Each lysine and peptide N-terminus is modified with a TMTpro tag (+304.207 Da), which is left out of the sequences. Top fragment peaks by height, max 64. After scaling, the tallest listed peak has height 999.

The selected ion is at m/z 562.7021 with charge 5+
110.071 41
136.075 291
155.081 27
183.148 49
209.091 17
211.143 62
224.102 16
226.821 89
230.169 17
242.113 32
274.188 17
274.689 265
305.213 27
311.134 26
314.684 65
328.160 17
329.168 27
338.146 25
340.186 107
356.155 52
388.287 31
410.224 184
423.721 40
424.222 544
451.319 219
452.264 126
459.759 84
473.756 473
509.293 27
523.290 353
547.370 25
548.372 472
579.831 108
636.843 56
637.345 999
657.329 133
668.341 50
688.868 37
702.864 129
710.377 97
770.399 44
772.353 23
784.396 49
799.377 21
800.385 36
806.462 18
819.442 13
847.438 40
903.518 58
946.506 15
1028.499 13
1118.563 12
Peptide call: GQYGHVVIDMYPLEPGSNPK
ID confidence: near certain, 99%
Modified residues: only the fixed ones
Calculated monoisotopic mass: 2808.4766 Da
Error: -0.9 ppm
Share of listed intensity explained: 81%
Backbone bonds with an ion: 12 of 19
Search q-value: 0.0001
Observed mass: 2808.474 Da
Fragment ions:
m/z 110.071: imm. H
m/z 136.075: imm. Y
m/z 155.081: int(PG)
m/z 183.148: int(PL-CO)
m/z 211.143: int(PL)
m/z 224.102: int(PGS-H2O)
m/z 242.113: int(PGS)
m/z 274.689: y2(2+)
m/z 305.213: whole tag
m/z 340.186: int(PLE)
m/z 356.155: int(PGSN)
m/z 424.222: b5(2+)
m/z 451.319: y1
m/z 452.264: y6(2+)
m/z 473.756: b6(2+)
m/z 523.290: b7(2+)
m/z 548.372: y2
m/z 579.831: b8(2+)
m/z 637.345: b9(2+)
m/z 702.864: b10(2+)
m/z 710.377: b4
m/z 784.396: b11(2+)
m/z 806.462: y5
m/z 819.442: a5
m/z 847.438: b5
m/z 903.518: y6
m/z 946.506: b6
Likely also present: MMTMLDPANAER, charge 3, m/z 561.94; its peaks: y6 657.329, b3 668.341, y7 772.353, b4 799.377

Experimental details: The proteins were cleaved with trypsin. The measurements were made on Orbitrap Fusion Lumos.